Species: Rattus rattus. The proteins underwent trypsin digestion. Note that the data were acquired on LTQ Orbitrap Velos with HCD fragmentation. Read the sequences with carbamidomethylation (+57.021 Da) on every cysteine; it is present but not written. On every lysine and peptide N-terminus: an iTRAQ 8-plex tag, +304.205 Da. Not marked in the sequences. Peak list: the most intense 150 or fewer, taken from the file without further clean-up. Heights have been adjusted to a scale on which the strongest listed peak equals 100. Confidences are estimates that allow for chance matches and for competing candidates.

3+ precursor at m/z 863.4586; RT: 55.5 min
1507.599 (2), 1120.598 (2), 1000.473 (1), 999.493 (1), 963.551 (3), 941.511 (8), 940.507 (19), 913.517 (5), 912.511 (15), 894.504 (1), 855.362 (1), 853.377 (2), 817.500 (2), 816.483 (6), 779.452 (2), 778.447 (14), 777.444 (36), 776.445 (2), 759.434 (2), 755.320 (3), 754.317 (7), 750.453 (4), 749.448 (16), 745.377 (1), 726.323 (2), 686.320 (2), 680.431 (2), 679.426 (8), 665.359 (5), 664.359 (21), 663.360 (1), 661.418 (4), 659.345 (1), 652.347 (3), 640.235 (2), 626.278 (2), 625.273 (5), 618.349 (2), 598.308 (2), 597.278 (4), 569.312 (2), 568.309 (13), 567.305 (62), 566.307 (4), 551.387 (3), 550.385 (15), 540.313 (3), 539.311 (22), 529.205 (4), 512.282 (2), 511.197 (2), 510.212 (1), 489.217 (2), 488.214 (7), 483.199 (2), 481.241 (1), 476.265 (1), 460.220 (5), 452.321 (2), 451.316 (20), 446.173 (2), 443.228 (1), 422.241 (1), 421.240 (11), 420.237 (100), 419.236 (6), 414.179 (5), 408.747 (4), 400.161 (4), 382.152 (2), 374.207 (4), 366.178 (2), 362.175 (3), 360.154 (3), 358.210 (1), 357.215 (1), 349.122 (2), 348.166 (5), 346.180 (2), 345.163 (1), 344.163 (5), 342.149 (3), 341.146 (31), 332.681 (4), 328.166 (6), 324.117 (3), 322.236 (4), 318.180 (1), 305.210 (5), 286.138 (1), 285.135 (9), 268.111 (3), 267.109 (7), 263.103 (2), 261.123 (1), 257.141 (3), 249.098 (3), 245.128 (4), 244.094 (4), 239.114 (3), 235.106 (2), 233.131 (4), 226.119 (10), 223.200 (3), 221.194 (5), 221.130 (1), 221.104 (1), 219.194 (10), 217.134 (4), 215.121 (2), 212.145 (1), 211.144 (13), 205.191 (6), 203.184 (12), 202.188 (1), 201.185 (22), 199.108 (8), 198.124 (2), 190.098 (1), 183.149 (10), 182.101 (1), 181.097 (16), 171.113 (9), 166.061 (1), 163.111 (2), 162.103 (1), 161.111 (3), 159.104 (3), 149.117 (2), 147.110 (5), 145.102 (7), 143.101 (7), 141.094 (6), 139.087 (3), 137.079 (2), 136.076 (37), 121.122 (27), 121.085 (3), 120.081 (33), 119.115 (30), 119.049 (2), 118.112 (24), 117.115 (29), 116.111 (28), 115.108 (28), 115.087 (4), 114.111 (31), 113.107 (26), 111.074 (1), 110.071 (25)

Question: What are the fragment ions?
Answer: y(1) at 451.316 | y(2) at 550.385 | y(3) at 679.426 | y(4) at 816.483 | y(4)++ at 408.747 | y(5) at 963.551 | y(8)++ at 652.347 | b(1) at 420.237 | b(2) at 567.305 | b(3) at 664.359 | b(4) at 777.444 | b(5) at 940.507 | y(3)-H2O at 661.418 | b(4)-H2O at 759.434 | b(7)-H2O at 1120.598 | a(2) at 539.311 | a(4) at 749.448 | a(5) at 912.511 | int PT-CO at 171.113 | int PT-H2O at 181.097 | int PL-CO at 183.149 | int PQ-CO at 198.124 | int PT at 199.108 | int PL at 211.144 | int FP-CO at 217.134 | int PQ at 226.119 | int YP-CO at 233.131 | int DF-CO at 235.106 | int HE-CO at 239.114 | int QD at 244.094 | int FP at 245.128 | int HE-H2O at 249.098 | int FH-CO at 257.141 | int YP at 261.123 | int DF at 263.103 | int HE at 267.109 | int FH at 285.135 | int PTF-H2O at 328.166 | int PQD at 341.146 | int YPT-H2O at 344.163 | int PTF at 346.180 | int HEV-H2O at 348.166 | int FPL at 358.210 | int YPT at 362.175 | int HEV at 366.178 | int PLY at 374.207 | int DFH at 400.161 | int FHE at 414.179 | int PTFP at 443.228 | int FPQD at 488.214 | int DFHE at 529.205 | int PQDFH at 625.273 | int PTFPQD at 686.320 | int PQDFHE at 754.317 | Imm-H at 110.071 | Imm-Y at 136.076 | intact tag at 305.210 | reporter ion at 113.107 | reporter ion at 114.111 | reporter ion at 115.108 | reporter ion at 116.111 | reporter ion at 117.115 | reporter ion at 118.112 | reporter ion at 119.115 | reporter ion at 121.122 | Imm-H isotope at 111.074 | Imm-Y isotope at 137.079 | int PT-H2O isotope at 182.101 | int PL isotope at 212.145 | int HE isotope at 268.111 | int FH isotope at 286.138 | int PQD isotope at 342.149 | int YPT-H2O isotope at 345.163 | b(1) isotope at 421.240 | b(1) 2nd isotope at 422.241 | y(1) isotope at 452.321 | int FPQD isotope at 489.217 | a(2) isotope at 540.313 | y(2) isotope at 551.387 | b(2) isotope at 568.309 | b(2) 2nd isotope at 569.312 | int PQDFH isotope at 626.278 | b(3) isotope at 665.359 | y(3) isotope at 680.431 | a(4) isotope at 750.453 | int PQDFHE isotope at 755.320 | b(4) isotope at 778.447 | b(4) 2nd isotope at 779.452 | y(4) isotope at 817.500 | a(5) isotope at 913.517 | b(5) isotope at 941.511

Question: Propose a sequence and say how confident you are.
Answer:
1) DFPLYPTFPQDFHEVK: 0.99

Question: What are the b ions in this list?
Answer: b1, b2, b3, b4 and b5.

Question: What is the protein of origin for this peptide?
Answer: Phenazine biosynthesis-like domain-containing protein (Pbld, Q68G31, Rattus norvegicus), residues 122 to 137 (shared; other genes: 1).

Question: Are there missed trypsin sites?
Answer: Missed cleavages: none.